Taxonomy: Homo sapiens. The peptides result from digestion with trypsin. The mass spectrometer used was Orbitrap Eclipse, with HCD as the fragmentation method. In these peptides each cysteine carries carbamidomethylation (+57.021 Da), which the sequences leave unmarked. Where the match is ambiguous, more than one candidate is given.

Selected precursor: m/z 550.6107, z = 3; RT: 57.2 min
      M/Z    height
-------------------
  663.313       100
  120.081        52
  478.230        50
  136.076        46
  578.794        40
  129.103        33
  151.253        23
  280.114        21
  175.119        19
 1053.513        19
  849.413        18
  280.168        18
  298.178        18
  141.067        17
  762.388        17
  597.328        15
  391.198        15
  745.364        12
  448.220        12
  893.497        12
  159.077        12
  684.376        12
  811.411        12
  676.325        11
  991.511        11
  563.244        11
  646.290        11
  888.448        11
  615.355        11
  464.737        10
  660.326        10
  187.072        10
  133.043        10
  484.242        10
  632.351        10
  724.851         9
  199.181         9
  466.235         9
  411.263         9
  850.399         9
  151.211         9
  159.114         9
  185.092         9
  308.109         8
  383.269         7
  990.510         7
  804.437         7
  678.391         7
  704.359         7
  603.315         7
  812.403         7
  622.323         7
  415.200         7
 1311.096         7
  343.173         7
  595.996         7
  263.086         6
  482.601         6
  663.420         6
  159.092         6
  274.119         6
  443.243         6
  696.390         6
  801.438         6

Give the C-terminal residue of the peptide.
Arginine, written R.

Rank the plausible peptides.
ADPSLLGFSVNASSER
Reliability: 99%

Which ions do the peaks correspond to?
120.081: imm. F, 159.077: a2, 175.119: y1, 187.072: b2, 280.168: internal PSL-H2O, 298.178: internal PSL, 391.198: y3, 411.263: internal PSLL, 448.220: internal FSVN, 466.235: b5-H2O, 478.230: y4, 484.242: b5, 597.328: b6, 615.355: internal PSLLGF, 646.290: y6-NH3, 663.313: y6, 745.364: y7-NH3, 762.388: y7, 849.413: y8, 888.448: b9, 1053.513: y10

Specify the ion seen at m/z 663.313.
m/z 663.313: y6, the last 6 residues (NASSER), charge 1+.

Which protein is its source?
GRB10-interacting GYF protein 2 (GIGYF2, Q6Y7W6), residues 1272 to 1287.

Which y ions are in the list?
y1, y3, y4, y6, y7, y8 and y10.

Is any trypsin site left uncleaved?
It has none.